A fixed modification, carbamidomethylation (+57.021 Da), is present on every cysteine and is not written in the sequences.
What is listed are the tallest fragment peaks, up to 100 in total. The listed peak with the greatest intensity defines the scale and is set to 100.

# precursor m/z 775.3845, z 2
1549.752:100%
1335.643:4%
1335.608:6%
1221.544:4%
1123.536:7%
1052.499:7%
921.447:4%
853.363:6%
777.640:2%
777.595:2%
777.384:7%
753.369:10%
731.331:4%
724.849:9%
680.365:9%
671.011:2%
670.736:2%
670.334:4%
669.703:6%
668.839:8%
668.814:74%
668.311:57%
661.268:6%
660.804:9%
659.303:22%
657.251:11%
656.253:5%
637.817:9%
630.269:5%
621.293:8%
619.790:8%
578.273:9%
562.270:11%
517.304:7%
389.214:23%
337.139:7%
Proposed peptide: TLPDANEEYKQNK (0.90)
Chemical formula: C66H104N18O25
Calculated mass: 1548.7420 Da
Precursor error: +8.0 ppm
Cleavages seen: 8 of 12
Protein: Tetratricopeptide repeat-containing protein (SAMN05444388_10994, A0A1M5S280)
Residues: 24-36
Measured neutral mass: 1548.754 Da
Annotated peaks: 389.21 [y3 +QNK]; 517.30 [y4 +K]; 680.37 [y5 +Y]; 1052.50 [y8 +NEE]; 1123.54 [y9 +A]; 562.27 [y9^2]; 619.79 [y10^2 +D]; 1335.61 [y11 +P]; 668.31 [y11^2]; 724.85 [y12^2 +L]; 1221.54 [y10-NH3]; 659.30 [y11-H2O^2]; 853.36 [b8-NH3]; 1549.75 [precursor]; 656.25 [int PDANEE]; 668.81 [y11^2 isotope]

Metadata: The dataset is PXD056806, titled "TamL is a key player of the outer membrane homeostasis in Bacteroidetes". The material is from Flavobacterium johnsoniae. Digestion of the proteins employed trypsin. The peptides were measured on timsTOF Pro.